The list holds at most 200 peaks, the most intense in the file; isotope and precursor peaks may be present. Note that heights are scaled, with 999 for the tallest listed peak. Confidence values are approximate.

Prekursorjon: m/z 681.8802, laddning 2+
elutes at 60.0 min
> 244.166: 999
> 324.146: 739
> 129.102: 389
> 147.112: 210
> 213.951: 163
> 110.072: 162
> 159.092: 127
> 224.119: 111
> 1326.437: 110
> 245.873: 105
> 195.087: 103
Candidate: WHVQIGSTPIPK [0.90]
Modified residues: none | Molecular formula: C64H99N17O16
Explained peaks: immonium H at 110.072, y1-H2O at 129.102, y1 at 147.112, immonium W at 159.092, y2 at 244.166, b2 at 324.146

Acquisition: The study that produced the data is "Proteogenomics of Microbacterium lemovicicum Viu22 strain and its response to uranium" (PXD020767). The biological material was derived from Microbacterium sp. LEw-1055. Conditions of this sample: strain: Viu22. Proteolysis: trypsin. Instrument of acquisition: Q Exactive HF.